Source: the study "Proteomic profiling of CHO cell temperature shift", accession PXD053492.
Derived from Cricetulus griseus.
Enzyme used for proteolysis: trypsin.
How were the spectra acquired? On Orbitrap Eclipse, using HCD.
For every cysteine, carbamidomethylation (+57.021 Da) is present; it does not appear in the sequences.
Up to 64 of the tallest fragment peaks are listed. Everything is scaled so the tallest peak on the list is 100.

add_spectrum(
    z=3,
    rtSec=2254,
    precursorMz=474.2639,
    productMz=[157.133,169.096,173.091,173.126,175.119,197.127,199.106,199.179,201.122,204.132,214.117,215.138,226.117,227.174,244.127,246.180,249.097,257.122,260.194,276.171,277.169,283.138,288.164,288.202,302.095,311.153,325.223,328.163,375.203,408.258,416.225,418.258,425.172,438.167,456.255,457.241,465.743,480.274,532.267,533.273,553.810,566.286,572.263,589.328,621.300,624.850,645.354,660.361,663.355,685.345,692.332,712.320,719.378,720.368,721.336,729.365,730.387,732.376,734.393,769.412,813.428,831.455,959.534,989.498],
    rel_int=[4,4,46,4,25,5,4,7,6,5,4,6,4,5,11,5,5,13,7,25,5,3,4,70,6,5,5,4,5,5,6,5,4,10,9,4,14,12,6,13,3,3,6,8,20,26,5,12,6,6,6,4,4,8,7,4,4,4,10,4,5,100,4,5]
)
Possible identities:
1) TAAAFKPAGSTSAIK [high]
Modified residues: none | Monoisotopic mass: 1419.7722 Da | Precursor error: -1.6 ppm | Bonds covered: 10 of 14 | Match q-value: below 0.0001 | Protein match: PDZ and LIM domain 5 (Pdlim5, A0A8C2N4Q4) | Protein positions: 364-378 | Order not fixed by the main ion series: G9-T11, S12-A13, I14-K15
Peak assignments:
260.194 → y2+
418.258 → y4+
663.355 → y7+
734.393 → y8+
831.455 → y9+
416.225 → y9++
959.534 → y10+
480.274 → y10++
553.810 → y11++
589.328 → y12++
624.850 → y13++
660.361 → y14++
173.091 → b2+
244.127 → b3+
201.122 → y4-NH3++
645.354 → y7-H2O+
813.428 → y9-H2O+
226.117 → b3-H2O+
169.096 → int. PA
214.117 → int. AAA